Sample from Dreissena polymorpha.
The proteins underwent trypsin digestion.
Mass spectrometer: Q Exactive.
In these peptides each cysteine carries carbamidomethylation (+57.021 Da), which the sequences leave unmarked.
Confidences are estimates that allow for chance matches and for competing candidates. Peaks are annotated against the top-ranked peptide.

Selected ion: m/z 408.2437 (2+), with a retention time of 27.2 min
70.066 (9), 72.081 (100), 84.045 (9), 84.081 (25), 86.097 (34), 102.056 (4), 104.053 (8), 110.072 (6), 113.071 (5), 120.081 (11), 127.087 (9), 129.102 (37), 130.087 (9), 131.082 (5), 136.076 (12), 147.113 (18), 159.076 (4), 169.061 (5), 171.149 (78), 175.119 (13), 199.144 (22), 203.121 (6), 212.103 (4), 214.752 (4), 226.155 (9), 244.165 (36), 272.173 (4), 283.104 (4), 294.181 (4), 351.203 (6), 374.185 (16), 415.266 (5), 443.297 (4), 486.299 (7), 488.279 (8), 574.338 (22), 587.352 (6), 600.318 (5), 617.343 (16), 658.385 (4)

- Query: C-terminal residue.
  K = lysine.

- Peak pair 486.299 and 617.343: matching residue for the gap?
  The step is 131.044; methionine (M) has residue mass 131.040 and matches it.

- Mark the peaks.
  147.11 (y1), 244.17 (y2), 415.27 (y3), 486.30 (y4), 617.34 (y5), 199.14 (b2), 129.10 (y1-H2O), 130.09 (y1-NH3), 226.16 (y2-H2O), 600.32 (y5-NH3), 171.15 (a2), 374.19 (int MAK(carb)), 70.07 (imm(P)), 72.08 (imm(V)), 84.08 (imm(K-NH3)), 104.05 (imm(M))

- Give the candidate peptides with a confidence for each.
  VVMAK(carb)PK
Certainty: highly likely, 90%

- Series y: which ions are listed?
  y1, y2, y3, y4 and y5.

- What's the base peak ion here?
  The peak at m/z 72.081 is imm(V): the immonium ion of valine.

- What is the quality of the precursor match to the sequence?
  Computed m/z 408.2440, giving -0.8 ppm error.